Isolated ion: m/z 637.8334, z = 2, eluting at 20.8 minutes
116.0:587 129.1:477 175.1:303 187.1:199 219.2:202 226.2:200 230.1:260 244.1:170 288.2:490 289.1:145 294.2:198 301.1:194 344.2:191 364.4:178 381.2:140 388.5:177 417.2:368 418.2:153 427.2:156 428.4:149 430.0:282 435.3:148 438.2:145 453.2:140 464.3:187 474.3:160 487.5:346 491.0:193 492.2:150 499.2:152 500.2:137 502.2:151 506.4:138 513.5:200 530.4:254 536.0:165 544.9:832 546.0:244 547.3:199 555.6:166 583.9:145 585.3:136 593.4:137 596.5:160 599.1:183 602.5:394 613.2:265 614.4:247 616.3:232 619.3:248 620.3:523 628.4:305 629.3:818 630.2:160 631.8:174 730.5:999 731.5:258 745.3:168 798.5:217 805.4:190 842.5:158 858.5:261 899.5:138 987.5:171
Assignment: ADDDKTVIELR
Est. probability: 0.99
Other contenders: n/a
Modifications: none; Molecular formula: C53H91N15O21; Theoretical neutral mass: 1273.6514 Da; Error: +0.7 ppm; Matched intensity: 33%; Bond coverage: 7 of 10; Taxon: Ruminiclostridium cellulolyticum
Assigned peaks:
175.1  y1
187.1  b2
288.2  y2
417.2  y3 or b4
430.0  y7(2+) or b8(2+)
487.5  y8(2+)
530.4  y4
544.9  y9(2+)
602.5  y10(2+)
730.5  y6
731.5  y6 iso1
745.3  b7
858.5  y7 or b8
987.5  b9

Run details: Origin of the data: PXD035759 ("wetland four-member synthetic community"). Conditions of this sample: organism: Ruminiclostridium cellulolyticum + Desulfovibrio vulgaris + Methanospirillum hungatei + Methanosaeta concilii; strain: H10 + Hildenborough + JF-1 + GP6; material: cells (quad-culture cell pellet); medium: modified VM medium with 10 g/L cellulose. Proteolytic enzyme: trypsin. Which instrument and fragmentation? LTQ Orbitrap Elite and HCD. Fragment tolerance: 0.5 m/z.